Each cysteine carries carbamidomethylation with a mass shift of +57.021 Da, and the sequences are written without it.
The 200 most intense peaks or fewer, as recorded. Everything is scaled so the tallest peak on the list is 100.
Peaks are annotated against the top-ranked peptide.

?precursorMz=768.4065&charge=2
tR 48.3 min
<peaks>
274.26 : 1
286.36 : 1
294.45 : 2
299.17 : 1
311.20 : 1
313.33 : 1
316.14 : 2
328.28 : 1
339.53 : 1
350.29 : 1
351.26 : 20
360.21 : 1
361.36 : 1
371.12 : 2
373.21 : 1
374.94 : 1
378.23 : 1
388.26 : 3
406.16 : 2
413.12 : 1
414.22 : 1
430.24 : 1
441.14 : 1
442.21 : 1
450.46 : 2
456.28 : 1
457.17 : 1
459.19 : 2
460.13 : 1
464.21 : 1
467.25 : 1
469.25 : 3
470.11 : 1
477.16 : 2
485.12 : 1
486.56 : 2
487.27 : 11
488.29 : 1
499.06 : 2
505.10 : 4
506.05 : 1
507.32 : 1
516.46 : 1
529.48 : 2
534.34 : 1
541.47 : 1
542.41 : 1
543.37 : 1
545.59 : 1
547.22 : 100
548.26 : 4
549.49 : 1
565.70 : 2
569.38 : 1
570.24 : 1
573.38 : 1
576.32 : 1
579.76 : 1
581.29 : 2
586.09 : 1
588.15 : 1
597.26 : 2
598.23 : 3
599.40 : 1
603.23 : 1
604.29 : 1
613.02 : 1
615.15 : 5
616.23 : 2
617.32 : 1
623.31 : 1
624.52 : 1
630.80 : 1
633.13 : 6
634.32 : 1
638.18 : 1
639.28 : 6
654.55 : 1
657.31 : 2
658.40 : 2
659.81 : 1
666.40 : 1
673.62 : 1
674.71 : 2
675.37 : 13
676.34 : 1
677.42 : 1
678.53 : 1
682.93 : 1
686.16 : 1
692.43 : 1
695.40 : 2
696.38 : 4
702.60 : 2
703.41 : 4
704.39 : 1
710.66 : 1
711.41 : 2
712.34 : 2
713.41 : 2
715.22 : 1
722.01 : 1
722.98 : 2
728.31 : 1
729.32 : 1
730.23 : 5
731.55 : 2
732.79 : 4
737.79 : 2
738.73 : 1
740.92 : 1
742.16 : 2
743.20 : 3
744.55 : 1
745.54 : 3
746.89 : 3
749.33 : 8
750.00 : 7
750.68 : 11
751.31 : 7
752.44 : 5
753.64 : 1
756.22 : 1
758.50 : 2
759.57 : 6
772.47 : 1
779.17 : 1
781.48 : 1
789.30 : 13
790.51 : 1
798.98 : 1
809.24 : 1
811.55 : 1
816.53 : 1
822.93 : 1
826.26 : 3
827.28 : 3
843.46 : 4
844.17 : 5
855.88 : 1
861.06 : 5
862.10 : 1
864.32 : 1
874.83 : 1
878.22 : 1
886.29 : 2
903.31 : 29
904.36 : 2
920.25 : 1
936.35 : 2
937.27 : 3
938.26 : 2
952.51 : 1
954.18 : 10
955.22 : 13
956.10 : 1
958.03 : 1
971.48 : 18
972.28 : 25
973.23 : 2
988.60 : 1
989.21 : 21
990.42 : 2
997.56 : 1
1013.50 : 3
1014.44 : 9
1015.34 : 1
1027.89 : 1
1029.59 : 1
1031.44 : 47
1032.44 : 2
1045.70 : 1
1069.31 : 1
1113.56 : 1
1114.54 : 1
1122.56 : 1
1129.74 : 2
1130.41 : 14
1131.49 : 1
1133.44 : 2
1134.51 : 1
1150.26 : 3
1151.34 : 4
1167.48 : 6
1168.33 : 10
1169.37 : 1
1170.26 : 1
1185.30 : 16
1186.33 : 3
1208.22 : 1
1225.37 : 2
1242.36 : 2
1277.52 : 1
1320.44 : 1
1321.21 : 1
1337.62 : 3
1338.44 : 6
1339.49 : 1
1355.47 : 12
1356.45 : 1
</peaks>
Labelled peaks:
mz,ion
351.26,y3
547.22,y5
675.37,y6
789.30,y7
903.31,y8
1031.44,y9
1130.41,y10
565.70,y10++
639.28,y11++
505.10,b6
633.13,b7
989.21,b10
1185.30,b12
1355.47,b14
886.29,y8-NH3
1014.44,y9-NH3
615.15,b7-H2O
730.23,b8-NH3
844.17,b9-NH3
972.28,b10-NH3
1167.48,b12-H2O
1168.33,b12-NH3
1338.44,b14-NH3
477.16,a6
506.05,b6 iso1
548.26,y5 iso1
634.32,b7 iso1
676.34,y6 iso1
904.36,y8 iso1
973.23,b10-NH3 iso1
1015.34,y9-NH3 iso1
1032.44,y9 iso1
1131.49,y10 iso1
1169.37,b12-NH3 iso1
1186.33,b12 iso1
1339.49,b14-NH3 iso1
1356.45,b14 iso1
Call: GGGSFVQNNQPVGLR(+6.02) 0.99
PTMs: a heavy SILAC label on R15 | Molecular formula: C59[13C]6H104N22O21 | Theoretical neutral mass: 1534.7948 Da | Bond coverage: 9 of 14 | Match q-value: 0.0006 | Protein match: Kinesin-1 heavy chain (Kif5b, Q61768) | Residues: 942-956 | Observed mass: 1534.798 Da | Residues the ladder does not order: G1-S4, P11-V12, G13-L14

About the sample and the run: The biological source of the sample is Mus musculus. The protein sample was treated with trypsin for digestion. Spectra from LTQ Orbitrap. Fragment masses are of low resolution, good to about 0.5 m/z.